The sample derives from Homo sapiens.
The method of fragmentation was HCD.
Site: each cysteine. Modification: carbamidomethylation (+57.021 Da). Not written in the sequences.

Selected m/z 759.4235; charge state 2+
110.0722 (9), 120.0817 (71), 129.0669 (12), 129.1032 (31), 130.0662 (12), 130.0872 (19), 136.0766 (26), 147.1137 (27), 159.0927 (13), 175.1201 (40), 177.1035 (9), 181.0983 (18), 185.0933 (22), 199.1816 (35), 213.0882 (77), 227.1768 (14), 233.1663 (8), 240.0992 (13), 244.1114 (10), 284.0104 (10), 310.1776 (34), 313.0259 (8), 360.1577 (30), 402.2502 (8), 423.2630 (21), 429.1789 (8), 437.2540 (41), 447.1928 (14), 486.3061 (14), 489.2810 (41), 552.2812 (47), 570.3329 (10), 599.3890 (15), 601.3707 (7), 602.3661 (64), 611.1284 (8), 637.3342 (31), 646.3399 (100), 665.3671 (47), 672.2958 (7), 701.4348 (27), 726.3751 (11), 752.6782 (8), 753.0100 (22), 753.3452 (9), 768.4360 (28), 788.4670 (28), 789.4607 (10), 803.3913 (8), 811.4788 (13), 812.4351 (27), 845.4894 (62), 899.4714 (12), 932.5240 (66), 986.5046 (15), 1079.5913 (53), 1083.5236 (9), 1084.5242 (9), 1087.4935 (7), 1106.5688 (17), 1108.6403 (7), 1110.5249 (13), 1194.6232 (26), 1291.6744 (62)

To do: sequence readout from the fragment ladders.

The precursor's neutral mass is 1516.832 Da, given m/z 759.4235 and charge 2+.

The y series is read from the C-terminus and starts from water plus a proton (19.018):
y1 175.1201: +156.1023 = R
y3 402.2502: +227.1301 = possibly A + R, or L/I + N, or Q + V (order not shown)
y4 489.2810: +87.0308 = S
y5 602.3661: +113.0851 = L/I
y6 701.4348: +99.0687 = V
y7 788.4670: +87.0322 = S
y8 845.4894: +57.0224 = G
y9 932.5240: +87.0346 = S
y10 1079.5913: +147.0673 = F
y11 1194.6232: +115.0319 = D
y12 1291.6744: +97.0512 = P
Last y ion to whole peptide (MH+): 226.17 = a mass that would fit L/I + L/I

Combined: <226.17>PDFSGSVLS<227.1301>R. These steps give only the mass of each gap. I and L are not distinguished.

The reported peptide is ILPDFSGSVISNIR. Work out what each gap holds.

IL accounts for the 226.17 gap (calc. 226.168).
NI accounts for the 227.1301 gap (calc. 227.127).
Calculated mass 1516.825 Da; observed 1516.832 Da.

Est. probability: 99%
Fragment ions: 175.1201 is y1, 402.2502 is y3, 489.2810 is y4, 602.3661 is y5, 701.4348 is y6, 788.4670 is y7, 845.4894 is y8, 932.5240 is y9, 1079.5913 is y10, 1194.6232 is y11, 1291.6744 is y12, 646.3399 is y12++, 227.1768 is b2, 637.3342 is y12-H2O++, 199.1816 is a2, 185.0933 is PD-CO internal, 213.0882 is PD internal, 360.1577 is PDF internal, 447.1928 is PDFS internal, 120.0817 is Imm-F